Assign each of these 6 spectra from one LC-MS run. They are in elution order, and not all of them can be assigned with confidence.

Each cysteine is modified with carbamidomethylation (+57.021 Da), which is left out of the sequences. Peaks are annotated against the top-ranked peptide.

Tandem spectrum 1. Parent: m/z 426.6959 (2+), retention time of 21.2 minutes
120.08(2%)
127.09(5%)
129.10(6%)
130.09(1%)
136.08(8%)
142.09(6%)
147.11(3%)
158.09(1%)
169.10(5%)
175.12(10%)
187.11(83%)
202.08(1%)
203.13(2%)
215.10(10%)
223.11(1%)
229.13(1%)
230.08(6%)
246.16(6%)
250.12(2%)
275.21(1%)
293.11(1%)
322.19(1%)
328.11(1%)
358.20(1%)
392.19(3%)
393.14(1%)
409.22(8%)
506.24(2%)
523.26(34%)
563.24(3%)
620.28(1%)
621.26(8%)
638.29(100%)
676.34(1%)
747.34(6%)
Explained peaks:
y1 +R: 175.12
y2 +A: 246.16
y3 +Y: 409.22
y4 +N: 523.26
y5 +D: 638.29
b2 +DV: 215.10
y1-NH3: 158.09
y2-NH3: 229.13
y3-NH3: 392.19
y4-NH3: 506.24
y5-H2O: 620.28
y5-NH3: 621.26
a2: 187.11
internal-DN-CO: 202.08
internal-DN: 230.08
internal-DNY: 393.14
imm(Y): 136.08
Best candidate: DVDNYAR
Probability: 0.99
Molecular formula: C35H53N11O14; Calculated monoisotopic mass: 851.3773 Da; Mass error: -0.1 ppm; Bond coverage: 5 of 6; Neutral mass: 851.377 Da; Order not fixed by the main ion series: D1-V2

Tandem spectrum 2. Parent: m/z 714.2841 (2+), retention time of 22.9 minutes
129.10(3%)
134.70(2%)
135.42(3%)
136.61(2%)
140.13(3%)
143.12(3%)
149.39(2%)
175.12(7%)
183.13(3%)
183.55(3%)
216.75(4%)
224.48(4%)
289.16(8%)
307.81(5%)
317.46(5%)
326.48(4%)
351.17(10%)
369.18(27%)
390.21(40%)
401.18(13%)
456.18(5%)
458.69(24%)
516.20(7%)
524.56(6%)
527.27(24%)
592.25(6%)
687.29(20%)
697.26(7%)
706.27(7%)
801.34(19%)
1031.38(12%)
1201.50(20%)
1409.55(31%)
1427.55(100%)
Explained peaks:
y1 +R: 175.12
y2 +N: 289.16
y3 +T: 390.21
y4 +H: 527.27
y5 +C: 687.29
y6 +N: 801.34
y6++: 401.18
y7++ +D: 458.69
y8++ +D: 516.20
y10 +GL: 1201.50
y10-H2O++: 592.25
Best candidate: [Gln->pyro-Glu]-QDGLDDNCHTNR
Probability: 0.99
Molecular formula: C54H82N20O24S; Calculated monoisotopic mass: 1426.5532 Da; Mass error: +0.3 ppm; Bond coverage: 9 of 11; Neutral mass: 1426.554 Da; Order not fixed by the main ion series: Q1-D2, G3-L4

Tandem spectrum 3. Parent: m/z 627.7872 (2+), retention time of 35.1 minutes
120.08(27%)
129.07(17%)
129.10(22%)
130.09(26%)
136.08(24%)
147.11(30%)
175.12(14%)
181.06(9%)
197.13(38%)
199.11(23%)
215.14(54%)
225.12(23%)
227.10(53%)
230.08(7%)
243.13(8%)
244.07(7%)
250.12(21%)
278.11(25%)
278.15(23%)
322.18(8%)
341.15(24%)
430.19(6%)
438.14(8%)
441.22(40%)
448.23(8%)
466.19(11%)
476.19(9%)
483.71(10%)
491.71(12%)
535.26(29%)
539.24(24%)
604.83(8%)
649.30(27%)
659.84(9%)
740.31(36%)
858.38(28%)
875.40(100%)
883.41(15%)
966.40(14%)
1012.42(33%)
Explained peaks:
y1 +K: 147.11
y2 +M: 278.15
y3 +Y: 441.22
y7: 883.41
b2 +EL: 243.13
y1-H2O: 129.10
y1-NH3: 130.09
b2-H2O: 225.12
a2: 215.14
imm(Y): 136.08
Best candidate: ELENDNVYMK
Probability: 0.99
Molecular formula: C53H83N13O20S; Calculated monoisotopic mass: 1253.5598 Da; Mass error: +0.0 ppm; Bond coverage: 5 of 9; Neutral mass: 1253.560 Da; Order not fixed by the main ion series: E1-L2, N4-V7

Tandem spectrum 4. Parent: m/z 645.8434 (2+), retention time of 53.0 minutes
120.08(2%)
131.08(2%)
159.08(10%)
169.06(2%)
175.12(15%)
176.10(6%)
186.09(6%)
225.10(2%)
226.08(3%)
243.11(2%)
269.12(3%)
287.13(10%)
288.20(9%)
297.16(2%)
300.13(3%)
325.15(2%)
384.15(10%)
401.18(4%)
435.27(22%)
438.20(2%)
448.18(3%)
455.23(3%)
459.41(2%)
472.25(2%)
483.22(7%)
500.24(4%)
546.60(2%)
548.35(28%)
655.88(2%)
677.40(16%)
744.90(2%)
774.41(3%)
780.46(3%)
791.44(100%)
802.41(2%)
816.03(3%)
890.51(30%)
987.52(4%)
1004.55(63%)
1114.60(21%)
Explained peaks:
y1 +R: 175.12
y2 +L: 288.20
y3 +F: 435.27
y4 +L: 548.35
y5 +E: 677.40
y6 +N: 791.44
y7 +V: 890.51
y8 +N: 1004.55
b2 +TG: 159.08
b3 +Q: 287.13
b4 +N: 401.18
b5 +V: 500.24
y6-NH3: 774.41
y8-NH3: 987.52
y9-H2O: 1114.60
b3-H2O: 269.12
b4-NH3: 384.15
b5-NH3: 483.22
a2: 131.08
a5: 472.25
internal-GQ: 186.09
internal-QN: 243.11
internal-GQN: 300.13
imm(F): 120.08
Best candidate: TGQNVNELFLR
Probability: 0.99
Molecular formula: C56H91N17O18; Calculated monoisotopic mass: 1289.6728 Da; Mass error: -0.4 ppm; Bond coverage: 9 of 10; Neutral mass: 1289.672 Da; Order not fixed by the main ion series: T1-G2

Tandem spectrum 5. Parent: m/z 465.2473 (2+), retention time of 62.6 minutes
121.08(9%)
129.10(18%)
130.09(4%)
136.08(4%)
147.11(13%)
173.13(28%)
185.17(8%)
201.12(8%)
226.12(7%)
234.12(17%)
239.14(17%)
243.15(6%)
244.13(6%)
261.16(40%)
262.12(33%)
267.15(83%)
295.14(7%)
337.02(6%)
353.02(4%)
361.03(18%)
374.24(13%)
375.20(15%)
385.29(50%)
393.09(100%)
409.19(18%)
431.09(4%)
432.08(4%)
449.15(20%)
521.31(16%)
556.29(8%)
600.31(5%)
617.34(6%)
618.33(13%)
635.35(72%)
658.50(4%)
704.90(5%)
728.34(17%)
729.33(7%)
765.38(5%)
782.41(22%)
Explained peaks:
y1 +K: 147.11
y2 +N: 261.16
y3 +L: 374.24
y4 +F: 521.31
y5 +N: 635.35
y6 +F: 782.41
b2 +FF: 295.14
b3 +N: 409.19
y1-H2O: 129.10
y1-NH3: 130.09
y2-H2O: 243.15
y2-NH3: 244.13
y5-NH3: 618.33
a2: 267.15
internal-FN-CO: 234.12
internal-FN: 262.12
internal-NFL: 375.20
Best candidate: FFNFLNK
Probability: 0.50
Close rivals: FFNFINK [0.50]
I/L variants: identical fragment masses.
Neutral mass: 928.480 Da

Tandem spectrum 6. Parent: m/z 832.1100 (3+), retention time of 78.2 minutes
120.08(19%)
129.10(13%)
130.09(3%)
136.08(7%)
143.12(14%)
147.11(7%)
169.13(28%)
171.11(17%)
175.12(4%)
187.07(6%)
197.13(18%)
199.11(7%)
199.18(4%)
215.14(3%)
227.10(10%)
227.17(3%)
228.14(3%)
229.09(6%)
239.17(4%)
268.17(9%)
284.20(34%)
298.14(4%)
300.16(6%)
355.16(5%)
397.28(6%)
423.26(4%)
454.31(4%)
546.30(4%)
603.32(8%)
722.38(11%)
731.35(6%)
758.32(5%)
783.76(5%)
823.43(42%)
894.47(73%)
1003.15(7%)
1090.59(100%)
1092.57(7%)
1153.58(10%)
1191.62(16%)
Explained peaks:
y1 +K: 147.11
y3 +YL: 423.26
y6 +GNQ: 722.38
y7 +T: 823.43
y8 +A: 894.47
y10 +PV: 1090.59
y11 +T: 1191.62
b2 +GI: 171.11
b3 +I: 284.20
b4 +I: 397.28
y1-H2O: 129.10
y1-NH3: 130.09
y21-H2O++: 1153.58
a2: 143.12
internal-PV-CO: 169.13
internal-PV: 197.13
internal-TP: 199.11
internal-II-CO: 199.18
internal-LT: 215.14
internal-II: 227.17
internal-PVA: 268.17
imm(F): 120.08
imm(Y): 136.08
Best candidate: GIIIENSNTTFLTPVATGNQYLK
Probability: 0.90
Molecular formula: C112H180N28O36; Calculated monoisotopic mass: 2493.3115 Da; Mass error: -1.3 ppm; Bond coverage: 10 of 22; Neutral mass: 2493.308 Da; Order not fixed by the main ion series: G1-I2, E5-L12, P14-V15, G18-Q20, Y21-L22

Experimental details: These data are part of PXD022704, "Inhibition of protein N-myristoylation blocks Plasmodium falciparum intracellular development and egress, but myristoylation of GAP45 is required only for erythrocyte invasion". organism=Plasmodium falciparum 3D7. The study tests how inhibiting N-myristoyltransferase with IMP-1002 during schizogony affects protein myristoylation in synchronized blood-stage Plasmodium falciparum. Parasites were metabolically labelled with the myristic acid analogue YnMyr for 11 hours (34 to 45 hours post-invasion) in the presence of IMP-1002 or DMSO. Labelled proteins were click-tagged, enriched on neutravidin and quantified label-free, with 3 biological replicates each injected 3 times. The sample: strain: 3D7; material: schizont-stage parasites (saponin-lysed infected erythrocytes); treatment: vehicle (DMSO); time: 11 hours labelling, 34 to 45 hours post-invasion; medium: RPMI 1640 with Albumax II; extract: YnMyr-labelled proteins, neutravidin enriched. Enzyme used for proteolysis: trypsin. The mass spectrometer used for acquisition was Q Exactive.